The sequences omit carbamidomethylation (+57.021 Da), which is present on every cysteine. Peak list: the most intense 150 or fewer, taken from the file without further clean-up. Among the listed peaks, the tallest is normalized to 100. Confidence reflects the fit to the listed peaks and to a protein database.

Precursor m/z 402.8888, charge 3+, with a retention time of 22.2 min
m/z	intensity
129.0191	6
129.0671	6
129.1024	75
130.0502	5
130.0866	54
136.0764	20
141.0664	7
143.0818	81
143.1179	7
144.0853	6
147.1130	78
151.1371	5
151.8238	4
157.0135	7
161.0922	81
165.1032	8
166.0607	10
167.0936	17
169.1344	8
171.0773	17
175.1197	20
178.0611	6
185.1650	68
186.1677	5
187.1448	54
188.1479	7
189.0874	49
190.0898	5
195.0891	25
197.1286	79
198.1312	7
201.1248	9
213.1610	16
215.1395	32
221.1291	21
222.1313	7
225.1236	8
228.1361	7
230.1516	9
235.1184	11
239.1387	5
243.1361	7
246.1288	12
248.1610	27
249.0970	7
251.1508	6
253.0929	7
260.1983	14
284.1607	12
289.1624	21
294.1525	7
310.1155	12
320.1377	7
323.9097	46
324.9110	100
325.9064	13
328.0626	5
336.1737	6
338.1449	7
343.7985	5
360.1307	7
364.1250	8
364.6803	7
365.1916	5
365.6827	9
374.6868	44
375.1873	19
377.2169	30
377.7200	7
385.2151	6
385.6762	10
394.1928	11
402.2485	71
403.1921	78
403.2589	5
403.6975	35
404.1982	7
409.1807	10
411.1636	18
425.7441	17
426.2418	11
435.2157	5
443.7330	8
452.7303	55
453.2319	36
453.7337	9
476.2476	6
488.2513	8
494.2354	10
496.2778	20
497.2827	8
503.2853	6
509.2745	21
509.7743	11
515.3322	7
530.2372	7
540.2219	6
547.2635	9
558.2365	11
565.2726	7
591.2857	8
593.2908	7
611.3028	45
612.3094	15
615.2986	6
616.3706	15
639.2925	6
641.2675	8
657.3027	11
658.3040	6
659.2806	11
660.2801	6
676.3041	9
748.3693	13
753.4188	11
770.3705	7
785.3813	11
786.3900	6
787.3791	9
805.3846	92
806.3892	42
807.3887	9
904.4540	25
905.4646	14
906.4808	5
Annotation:
147.11 y(1)+ +K
260.20 y(2)+ +L
503.29 y(4)+ +NE
616.37 y(5)+ +L
753.42 y(6)+ +H
377.22 y(6)++
425.74 y(7)++ +P
243.14 b(2)+ +EL
591.29 b(5)+ +NPH
129.10 y(1)-H2O+
130.09 y(1)-NH3+
225.12 b(2)-H2O+
215.14 a(2)+
377.72 y(6)++ M+1
426.24 y(7)++ M+1
Top candidate: ELNPHLNELK
Estimated probability: 90%
Bond coverage: 7 of 9
Observed mass: 1205.645 Da
Apparently also in the isolation window: STLVGHDTFTK, 3+, precursor 402.54. Ions: b(2)+ 189.09, y(2)+ 248.16, y(4)+ 496.28, y(5)+ 611.30, y(6)+ 748.37, y(7)+ 805.38, y(8)+ 904.45

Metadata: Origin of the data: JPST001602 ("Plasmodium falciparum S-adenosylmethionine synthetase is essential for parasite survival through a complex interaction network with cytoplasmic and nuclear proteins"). Sample details: organism: Plasmodium falciparum; strain: NF54; extract: streptavidin pull-down of biotinylated proteins; method: nanoLC-MS/MS Orbitrap Exploris 480 DDA positive mode. The proteins had been digested by trypsin. Method used for fragmentation: HCD.